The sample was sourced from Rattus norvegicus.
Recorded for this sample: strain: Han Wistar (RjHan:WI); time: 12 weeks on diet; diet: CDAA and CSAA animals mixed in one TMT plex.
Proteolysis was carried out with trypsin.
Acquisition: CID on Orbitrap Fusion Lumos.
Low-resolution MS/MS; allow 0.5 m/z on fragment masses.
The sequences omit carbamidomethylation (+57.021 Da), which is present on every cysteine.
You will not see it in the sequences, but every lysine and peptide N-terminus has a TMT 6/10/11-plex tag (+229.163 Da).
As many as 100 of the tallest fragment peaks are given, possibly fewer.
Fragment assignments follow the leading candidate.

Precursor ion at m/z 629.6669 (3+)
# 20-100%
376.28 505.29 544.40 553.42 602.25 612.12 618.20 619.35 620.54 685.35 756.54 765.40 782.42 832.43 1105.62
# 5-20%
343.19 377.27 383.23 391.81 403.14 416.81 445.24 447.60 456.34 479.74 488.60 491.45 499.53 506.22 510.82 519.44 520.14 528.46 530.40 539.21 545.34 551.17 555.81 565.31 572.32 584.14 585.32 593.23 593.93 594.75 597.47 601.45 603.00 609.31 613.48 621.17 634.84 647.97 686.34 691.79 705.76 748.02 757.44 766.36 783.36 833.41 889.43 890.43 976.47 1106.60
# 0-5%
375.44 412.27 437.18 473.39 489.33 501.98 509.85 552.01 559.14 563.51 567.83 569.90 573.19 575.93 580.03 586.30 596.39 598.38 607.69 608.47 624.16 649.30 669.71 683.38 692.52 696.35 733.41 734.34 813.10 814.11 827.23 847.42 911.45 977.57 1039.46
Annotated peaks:
mz,ion
376.28,y(1)
377.27,y(1)+i
391.81,y(4)(2+)
445.24,b(6)(2+)
479.74,b(7)-H2O(2+)
505.29,y(2)
506.22,y(2)+i
528.46,y(7)(2+)
544.40,a(3) or b(8)-H2O(2+)
553.42,b(8)(2+)
572.32,b(3)
573.19,b(3)+i
602.25,y(8)(2+)
619.35,y(3)
685.35,b(4)
686.34,b(4)+i
691.79,b(10)(2+)
756.54,b(11)(2+)
765.40,y(4)-NH3
766.36,y(4)-NH3+i
782.42,y(4)
783.36,y(4)+i
832.43,b(5)
833.41,b(5)+i
889.43,b(6)
890.43,b(6)+i
911.45,y(5)
976.47,b(7)
977.57,b(7)+i
1105.62,b(8)
1106.60,b(8)+i
Best match: DNILFGSEYNEK, probability 99%
Modified residues: only the fixed ones | Calculated mass: 1885.9827 Da | Cleavages seen: 9 of 11 | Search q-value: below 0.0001 | Observed mass: 1885.979 Da | Residues the ladder does not order: D1-I3